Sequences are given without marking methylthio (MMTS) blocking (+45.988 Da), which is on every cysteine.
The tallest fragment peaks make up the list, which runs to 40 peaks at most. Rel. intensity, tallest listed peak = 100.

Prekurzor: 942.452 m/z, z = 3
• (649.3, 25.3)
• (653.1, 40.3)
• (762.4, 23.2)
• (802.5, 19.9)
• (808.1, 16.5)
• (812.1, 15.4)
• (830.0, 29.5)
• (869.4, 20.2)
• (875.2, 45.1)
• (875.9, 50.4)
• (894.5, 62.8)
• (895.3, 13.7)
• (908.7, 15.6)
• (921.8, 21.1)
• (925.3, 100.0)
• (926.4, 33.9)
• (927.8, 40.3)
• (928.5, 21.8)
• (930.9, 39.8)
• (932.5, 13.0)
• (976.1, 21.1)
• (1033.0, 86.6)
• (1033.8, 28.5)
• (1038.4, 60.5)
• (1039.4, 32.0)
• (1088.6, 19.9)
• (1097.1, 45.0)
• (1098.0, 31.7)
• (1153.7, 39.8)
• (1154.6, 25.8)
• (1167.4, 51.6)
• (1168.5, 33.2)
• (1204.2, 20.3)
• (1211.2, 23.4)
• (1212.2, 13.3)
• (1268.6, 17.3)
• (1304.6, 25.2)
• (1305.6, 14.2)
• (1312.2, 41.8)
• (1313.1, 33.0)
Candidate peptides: {"TTSDDLKNSLEEGMHEIYLTEIMR": "99%"}
Modifications: none | Molecular formula: C119H193N31O44S2 | Calculated monoisotopic mass: 2824.3259 Da | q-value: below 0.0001 | Organism: Bemisia tabaci | Order not fixed by the main ion series: E11-M14, T20-R24
Labelled peaks: 649.3 is y5 | 762.4 is y6 | 802.5 is y13-H2O²⁺ | 830.0 is b15²⁺ | 875.2 is b8 or y22³⁺ | 875.9 is y14²⁺ | 894.5 is b16²⁺ | 908.7 is y23³⁺ | 925.3 is y7 | 926.4 is y7 13C | 932.5 is y15²⁺ | 976.1 is y16²⁺ | 1033.0 is y17²⁺ | 1038.4 is y8 | 1039.4 is y8 13C | 1097.1 is y18²⁺ | 1153.7 is y19²⁺ | 1167.4 is y9 | 1168.5 is y9 13C | 1204.2 is b21²⁺ or b11 | 1211.2 is y20²⁺ | 1268.6 is y21²⁺ | 1304.6 is y10 | 1305.6 is y10 13C | 1312.2 is y22²⁺

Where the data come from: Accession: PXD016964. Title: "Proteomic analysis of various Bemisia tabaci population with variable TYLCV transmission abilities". Source organism: Bemisia tabaci. Sample conditions: material: whole adult insects; medium: cotton seedlings. Proteolytic enzyme: trypsin. Data acquired on LTQ Orbitrap Velos. MS2 resolution: low (0.5 m/z tolerance).